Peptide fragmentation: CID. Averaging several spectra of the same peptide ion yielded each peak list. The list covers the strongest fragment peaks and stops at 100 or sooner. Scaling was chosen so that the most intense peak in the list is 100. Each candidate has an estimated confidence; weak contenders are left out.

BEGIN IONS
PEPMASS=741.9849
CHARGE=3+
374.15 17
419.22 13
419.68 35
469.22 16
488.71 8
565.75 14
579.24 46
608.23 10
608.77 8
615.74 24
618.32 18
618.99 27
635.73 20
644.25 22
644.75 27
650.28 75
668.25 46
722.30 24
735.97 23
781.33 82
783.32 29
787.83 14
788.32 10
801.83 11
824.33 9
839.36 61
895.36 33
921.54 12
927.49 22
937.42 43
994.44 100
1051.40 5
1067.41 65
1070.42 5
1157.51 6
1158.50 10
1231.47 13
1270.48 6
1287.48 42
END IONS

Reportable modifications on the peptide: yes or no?
Yes. Modification(s): carbamidomethylation on C3 and carbamidomethylation on C16.

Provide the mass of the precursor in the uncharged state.
The neutral mass is 2222.933 Da, from (m/z − 1.00728) × 3.

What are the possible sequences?
RYC[Carbamidomethyl]GMLGVGYGDNMAC[Carbamidomethyl]GSQK 99%

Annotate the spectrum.
y4 = 419.22, b7^2 = 419.68, b8^2 = 469.22, b9-H2O^2 = 488.71, y5 = 579.24, y11^2 = 615.74, y12-NH3^2 = 635.73, y12^2 = 644.25, y12^2 isotope = 644.75, y6 = 650.28, b5 = 668.25, b13^2 = 722.30, parent-H2O^3 = 735.97, b6 = 781.33, b14^2 = 787.83, b14^2 isotope = 788.32, y8 = 895.36, b8 = 937.42, b9 = 994.44, y10 = 1067.41, b10 = 1157.51, y12-NH3 = 1270.48, y12 = 1287.48